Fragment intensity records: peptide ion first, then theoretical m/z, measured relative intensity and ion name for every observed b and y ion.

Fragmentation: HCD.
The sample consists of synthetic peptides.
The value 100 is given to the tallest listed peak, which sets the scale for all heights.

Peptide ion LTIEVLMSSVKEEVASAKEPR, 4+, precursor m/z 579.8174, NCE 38
215.139 (100) <b2>
272.172 (94) <y2>
824.422 (62) <y15²⁺>
758.902 (59) <y14²⁺>
880.964 (51) <y16²⁺>
758.416 (50) <y7>
687.378 (41) <y6>
1115.569 (40) <y10>
986.527 (32) <y9>
622.336 (27) <y11²⁺>
930.498 (25) <y17²⁺>
1243.664 (23) <y11>
715.386 (22) <y13²⁺>
857.484 (21) <y8>
995.020 (19) <y18²⁺>
529.309 (19) <y4>
556.334 (18) <b5>
600.346 (18) <y5>
401.214 (14) <y3>
175.119 (10) <y1>
587.645 (9) <y16³⁺>
549.951 (8) <y15³⁺>
558.288 (8) <y10²⁺>
379.711 (8) <y7²⁺>
506.270 (7) <y14³⁺>
620.668 (7) <y17³⁺>
601.347 (5) <b11²⁺>
457.266 (4) <b4>
1429.765 (4) <y13>
493.767 (3) <y9²⁺>

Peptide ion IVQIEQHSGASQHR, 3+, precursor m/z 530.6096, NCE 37
742.359 (100) <y7>
879.418 (58) <y8>
655.327 (56) <y6>
175.119 (35) <y1>
625.305 (33) <y11²⁺>
440.213 (31) <y8²⁺>
213.160 (29) <b2>
1136.519 (23) <y10>
1007.477 (20) <y9>
527.268 (18) <y4>
568.763 (18) <y10²⁺>
738.869 (15) <y13²⁺>
689.335 (13) <y12²⁺>
341.218 (13) <b3>
312.178 (10) <y2>
598.306 (10) <y5>
1249.603 (7) <y11>
504.242 (4) <y9²⁺>
371.683 (2) <y7²⁺>

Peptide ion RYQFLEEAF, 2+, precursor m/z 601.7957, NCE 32
966.468 (100) <b7>
166.086 (80) <y1>
837.425 (71) <b6>
708.383 (45) <b5>
595.299 (39) <b4>
1037.505 (39) <b8>
237.123 (28) <y2>
448.230 (15) <b3>
354.695 (6) <b5²⁺>
419.216 (3) <b6²⁺>
298.153 (2) <b4²⁺>
320.172 (2) <b2>
483.738 (1) <b7²⁺>
366.166 (1) <y3>
495.209 (1) <y4>

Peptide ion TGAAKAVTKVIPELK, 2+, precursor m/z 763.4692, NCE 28
486.292 (100) <y4>
1040.646 (52) <b11>
927.562 (39) <b10>
927.587 (39) <y8>
1097.693 (37) <y10>
260.197 (32) <y2>
599.351 (29) <b7>
500.283 (25) <b6>
230.114 (23) <b3>
301.151 (23) <b4>
1026.656 (21) <y9>
690.417 (19) <b14²⁺>
633.874 (18) <b13²⁺>
613.398 (15) <y11²⁺>
648.916 (13) <y12²⁺>
429.246 (12) <b5>
147.113 (10) <y1>
698.445 (9) <y6>
1266.742 (9) <b13>
826.540 (8) <y7>
1225.788 (7) <y11>
684.435 (7) <y13²⁺>
700.399 (7) <b8>
828.494 (5) <b9>
159.076 (4) <b2>
1379.826 (4) <b14>
712.945 (4) <y14²⁺>
389.239 (3) <y3>
520.827 (3) <b11²⁺>
569.353 (2) <b12²⁺>
549.350 (1) <y10²⁺>